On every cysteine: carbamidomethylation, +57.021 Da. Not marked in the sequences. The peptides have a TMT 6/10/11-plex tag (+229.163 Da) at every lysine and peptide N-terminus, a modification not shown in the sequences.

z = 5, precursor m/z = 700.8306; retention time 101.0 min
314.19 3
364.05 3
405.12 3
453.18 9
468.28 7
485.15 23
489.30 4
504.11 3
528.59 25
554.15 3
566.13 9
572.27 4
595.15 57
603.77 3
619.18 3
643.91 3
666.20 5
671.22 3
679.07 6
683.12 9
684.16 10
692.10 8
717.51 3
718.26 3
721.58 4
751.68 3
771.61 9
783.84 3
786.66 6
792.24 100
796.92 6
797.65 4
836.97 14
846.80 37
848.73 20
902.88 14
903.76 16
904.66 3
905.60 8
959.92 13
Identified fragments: 679.07 y(7)++, 792.24 y(9)++, 848.73 y(10)++, 566.13 y(10)+++, 771.61 y(15)+++, 595.15 b(6)++, 796.92 b(9)++, 846.80 b(10)++, 902.88 b(11)++, 959.92 b(12)++
Rank 1: FLEVIKPFCVILPEIQKPERK
Probability correct: 0.90
Modifications: only the fixed ones
Elemental formula: C154[13C]16H279N33[15N]4O38S
Mass error: -0.3 ppm
From protein: Protein transport protein Sec61 subunit alpha isoform 1 (Sec61a1, P61620)
Species: Mus musculus
Observed mass: 3499.117 Da
Residues whose order the peaks leave open: F1-K6, P7-C9, P13-E14, I15-K21

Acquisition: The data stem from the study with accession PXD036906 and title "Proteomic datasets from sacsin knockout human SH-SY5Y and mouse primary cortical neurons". Organism of origin: Mus musculus. Proteins were cut into peptides with trypsin. Tandem mass spectra were obtained by CID. Fragment m/z values are accurate only to about 0.5.